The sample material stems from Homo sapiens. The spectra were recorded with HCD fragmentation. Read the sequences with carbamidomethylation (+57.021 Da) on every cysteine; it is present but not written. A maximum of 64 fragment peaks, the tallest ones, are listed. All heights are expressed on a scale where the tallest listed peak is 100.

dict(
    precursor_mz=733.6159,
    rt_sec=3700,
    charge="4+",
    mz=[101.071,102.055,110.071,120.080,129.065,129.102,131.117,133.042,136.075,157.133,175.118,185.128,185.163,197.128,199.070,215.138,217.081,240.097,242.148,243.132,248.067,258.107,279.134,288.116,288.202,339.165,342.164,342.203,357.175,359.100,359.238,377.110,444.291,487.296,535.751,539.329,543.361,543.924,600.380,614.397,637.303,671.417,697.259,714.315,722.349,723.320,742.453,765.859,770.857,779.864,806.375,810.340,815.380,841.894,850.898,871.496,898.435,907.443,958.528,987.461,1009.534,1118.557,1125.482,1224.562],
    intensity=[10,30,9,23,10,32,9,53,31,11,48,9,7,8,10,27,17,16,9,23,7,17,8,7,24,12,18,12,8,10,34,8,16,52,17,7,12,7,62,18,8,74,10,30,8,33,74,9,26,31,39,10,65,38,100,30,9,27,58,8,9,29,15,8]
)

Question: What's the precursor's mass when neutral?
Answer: First m/z − 1.00728, then × 4: 2930.434 Da.

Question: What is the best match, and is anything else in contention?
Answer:
1) EQVANETHGHVGADLAALCSEAALQAIR [99%]

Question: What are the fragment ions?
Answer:
101.071	Q immonium
102.055	a(1)
110.071	H immonium
129.065	internal GA
133.042	C(cam) immonium
157.133	internal LA-CO
175.118	y(1)
185.128	internal LA
199.070	internal SE-H2O
217.081	internal SE
240.097	b(2)-H2O
242.148	internal LQ
248.067	internal CS
258.107	b(2)
288.116	internal SEA
288.202	y(2)
339.165	b(3)-H2O
357.175	b(3)
359.100	internal CSE-H2O
359.238	y(3)
377.110	internal CSE
487.296	y(4)
543.924	b(16)+++
600.380	y(5)
671.417	y(6)
714.315	b(14)-H2O++
723.320	b(14)++
742.453	y(7)
770.857	b(15)-H2O++
779.864	b(15)++
806.375	b(16)-H2O++
815.380	b(16)++
841.894	b(17)-H2O++
850.898	b(17)++
871.496	y(8)
898.435	b(18)-H2O++
907.443	b(18)++
958.528	y(9)
987.461	b(19)++
1118.557	y(10)

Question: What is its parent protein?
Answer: Transitional endoplasmic reticulum ATPase (VCP, P55072), residues 397 to 424.